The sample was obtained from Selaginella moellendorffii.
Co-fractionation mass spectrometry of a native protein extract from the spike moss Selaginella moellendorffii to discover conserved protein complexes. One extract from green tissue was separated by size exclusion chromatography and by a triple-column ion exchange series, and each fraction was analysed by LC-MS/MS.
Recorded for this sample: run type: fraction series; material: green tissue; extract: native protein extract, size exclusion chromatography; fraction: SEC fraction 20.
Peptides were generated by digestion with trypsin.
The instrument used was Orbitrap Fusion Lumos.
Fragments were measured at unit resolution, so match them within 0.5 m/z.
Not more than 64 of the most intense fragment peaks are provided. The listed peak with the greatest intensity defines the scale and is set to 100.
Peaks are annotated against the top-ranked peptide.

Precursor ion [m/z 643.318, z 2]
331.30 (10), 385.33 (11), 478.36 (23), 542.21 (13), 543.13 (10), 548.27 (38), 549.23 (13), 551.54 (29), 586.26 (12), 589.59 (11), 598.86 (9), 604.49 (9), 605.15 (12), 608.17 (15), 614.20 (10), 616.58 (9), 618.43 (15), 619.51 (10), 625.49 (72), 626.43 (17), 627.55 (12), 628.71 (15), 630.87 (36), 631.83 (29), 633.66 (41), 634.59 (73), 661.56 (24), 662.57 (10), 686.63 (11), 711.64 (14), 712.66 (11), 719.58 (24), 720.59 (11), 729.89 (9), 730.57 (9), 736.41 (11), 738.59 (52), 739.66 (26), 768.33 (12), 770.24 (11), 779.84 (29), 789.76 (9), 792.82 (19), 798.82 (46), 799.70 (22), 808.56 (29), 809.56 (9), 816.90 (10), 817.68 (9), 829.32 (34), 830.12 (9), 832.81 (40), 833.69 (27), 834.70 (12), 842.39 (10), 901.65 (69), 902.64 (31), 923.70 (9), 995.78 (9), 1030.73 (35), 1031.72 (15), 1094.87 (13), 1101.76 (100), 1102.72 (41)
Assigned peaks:
y4: 478.36
y5: 625.49
y6: 738.59
y7: 901.65
y8: 1030.73
y9: 1101.76
y9(2+): 551.54
y10(2+): 608.17
b4: 385.33
b6: 661.56
b7: 808.56
b8: 923.70
precursor-H2O(2+): 634.59
y5 isotope: 626.43
b6 isotope: 662.57
y6 isotope: 739.66
b7 isotope: 809.56
y7 isotope: 902.64
y8 isotope: 1031.72
y9 isotope: 1102.72
Suggested sequence: ALAEYLFDTDK
Confidence in the match: secure
Modifications: none | Theoretical neutral mass: 1284.6238 Da | Matched intensity: 49% | Bond coverage: 8 of 10 | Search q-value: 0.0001 | Measured neutral mass: 1284.621 Da